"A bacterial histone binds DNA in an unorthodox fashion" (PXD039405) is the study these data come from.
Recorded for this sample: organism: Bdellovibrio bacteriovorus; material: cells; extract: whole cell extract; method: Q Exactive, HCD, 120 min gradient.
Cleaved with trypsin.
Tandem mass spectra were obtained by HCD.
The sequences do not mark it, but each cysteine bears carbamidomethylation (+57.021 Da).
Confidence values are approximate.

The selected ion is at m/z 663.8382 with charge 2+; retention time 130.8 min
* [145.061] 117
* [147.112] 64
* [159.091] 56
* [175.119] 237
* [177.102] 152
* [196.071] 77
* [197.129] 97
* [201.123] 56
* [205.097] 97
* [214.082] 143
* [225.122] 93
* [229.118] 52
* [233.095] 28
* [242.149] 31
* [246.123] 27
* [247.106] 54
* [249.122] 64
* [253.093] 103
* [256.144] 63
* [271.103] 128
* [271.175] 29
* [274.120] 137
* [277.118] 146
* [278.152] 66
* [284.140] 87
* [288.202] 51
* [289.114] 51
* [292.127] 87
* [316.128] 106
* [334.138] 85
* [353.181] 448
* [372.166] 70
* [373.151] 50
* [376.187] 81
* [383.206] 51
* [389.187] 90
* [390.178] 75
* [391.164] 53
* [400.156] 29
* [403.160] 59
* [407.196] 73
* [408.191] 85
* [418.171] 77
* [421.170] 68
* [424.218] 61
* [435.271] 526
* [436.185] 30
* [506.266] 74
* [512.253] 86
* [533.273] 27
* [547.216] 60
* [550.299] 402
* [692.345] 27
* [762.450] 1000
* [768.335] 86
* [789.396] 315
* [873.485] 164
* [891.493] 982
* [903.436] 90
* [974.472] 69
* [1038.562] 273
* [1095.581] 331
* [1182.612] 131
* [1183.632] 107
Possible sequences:
1. GSSGFEVLDFIR (high, 99%)
Chemical formula: C60H91N15O19
Error: +0.2 ppm
Share of listed intensity explained: 68%
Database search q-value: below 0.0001
Organism: Bdellovibrio bacteriovorus
Order not shown by the fragments: G1-S2, V7-L8
Explained peaks: 175.12 y1 | 288.20 y2 | 435.27 y3 | 550.30 y4 | 762.45 y6 | 891.49 y7 | 1038.56 y8 | 1095.58 y9 | 1182.61 y10 | 145.06 b2 | 289.11 b4 | 436.19 b5 | 271.18 y2-NH3 | 533.27 y4-NH3 | 873.49 y7-H2O | 214.08 b3-H2O | 271.10 b4-H2O | 418.17 b5-H2O | 547.22 b6-H2O | 408.19 a5 | 177.10 int. GF-CO | 201.12 int. EV-CO | 205.10 int. GF | 229.12 int. EV | 249.12 int. FE-CO | 274.12 int. SGF-H2O | 277.12 int. FE | 292.13 int. SGF | 316.13 int. GFE-H2O | 334.14 int. GFE | 376.19 int. FEV | 421.17 int. SGFE